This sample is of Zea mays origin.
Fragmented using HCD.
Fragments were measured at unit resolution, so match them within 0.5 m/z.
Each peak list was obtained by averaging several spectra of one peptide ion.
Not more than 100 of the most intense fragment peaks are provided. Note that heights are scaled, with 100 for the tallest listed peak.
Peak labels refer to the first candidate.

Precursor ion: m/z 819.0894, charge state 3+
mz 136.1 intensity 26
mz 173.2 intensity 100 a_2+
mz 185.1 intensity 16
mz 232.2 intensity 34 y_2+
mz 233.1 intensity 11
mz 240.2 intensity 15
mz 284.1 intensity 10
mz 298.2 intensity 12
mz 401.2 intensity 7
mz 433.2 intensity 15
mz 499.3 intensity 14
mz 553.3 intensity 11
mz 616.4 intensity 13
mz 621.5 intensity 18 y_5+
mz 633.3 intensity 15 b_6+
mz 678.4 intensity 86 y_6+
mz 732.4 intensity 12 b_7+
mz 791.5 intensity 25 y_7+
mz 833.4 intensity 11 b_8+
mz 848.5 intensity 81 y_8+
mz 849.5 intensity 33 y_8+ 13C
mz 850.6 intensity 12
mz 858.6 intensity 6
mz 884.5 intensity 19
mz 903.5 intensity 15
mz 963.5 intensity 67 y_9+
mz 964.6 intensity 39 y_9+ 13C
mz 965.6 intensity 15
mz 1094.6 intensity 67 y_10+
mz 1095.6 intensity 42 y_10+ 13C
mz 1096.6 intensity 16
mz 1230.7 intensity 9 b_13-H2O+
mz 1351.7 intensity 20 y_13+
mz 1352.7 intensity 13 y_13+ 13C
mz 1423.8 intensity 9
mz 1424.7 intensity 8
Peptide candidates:
1. TVLGFDVTSIAGSLMDGLGEFLGR (99%)
Modifications: none | Calculated mass: 2454.2465 Da | Bond coverage: 11 of 23 | Residues whose order the peaks leave open: T1-D6, S9-A11, G12-L14, E20-L22, G23-R24